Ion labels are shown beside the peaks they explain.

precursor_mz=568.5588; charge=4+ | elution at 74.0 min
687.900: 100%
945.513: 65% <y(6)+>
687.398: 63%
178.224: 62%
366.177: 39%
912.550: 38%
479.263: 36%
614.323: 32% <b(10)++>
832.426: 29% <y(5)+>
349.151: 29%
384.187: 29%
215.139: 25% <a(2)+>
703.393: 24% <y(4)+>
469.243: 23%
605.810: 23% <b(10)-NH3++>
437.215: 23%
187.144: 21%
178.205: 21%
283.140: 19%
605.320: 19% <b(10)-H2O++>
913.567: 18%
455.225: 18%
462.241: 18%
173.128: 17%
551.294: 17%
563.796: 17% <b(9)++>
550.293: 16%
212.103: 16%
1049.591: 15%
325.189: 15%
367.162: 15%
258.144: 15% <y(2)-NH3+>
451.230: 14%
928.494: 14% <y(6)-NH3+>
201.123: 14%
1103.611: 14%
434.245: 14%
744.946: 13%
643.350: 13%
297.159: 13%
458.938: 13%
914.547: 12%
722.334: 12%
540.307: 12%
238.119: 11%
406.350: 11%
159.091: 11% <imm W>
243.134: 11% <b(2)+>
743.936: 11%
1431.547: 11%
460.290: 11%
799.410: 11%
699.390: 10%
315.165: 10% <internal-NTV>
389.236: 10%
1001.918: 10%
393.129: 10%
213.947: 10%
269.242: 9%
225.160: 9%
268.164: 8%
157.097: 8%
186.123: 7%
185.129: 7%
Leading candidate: LEKHYLDINTVLEK(+114.04)WQK [80%]; alternatively LEKHYLDINTVLEKWQK(+114.04) [5%]
Too few site-determining ions to place the modification firmly.
From protein: E3 ubiquitin-protein ligase RNF213 (RNF213, Q63HN8)
Taxon: Homo sapiens

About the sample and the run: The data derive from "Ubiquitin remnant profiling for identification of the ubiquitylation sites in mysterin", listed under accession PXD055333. The sample was prepared from Homo sapiens. The sample: strain: HEK293T; material: cells; genotype: mysterin wild type overexpression; extract: K-ε-GG ubiquitin remnant peptide enrichment. Peptides were generated by digestion with trypsin. Mass spectrometer: Orbitrap Fusion Lumos. Fragmentation method: HCD.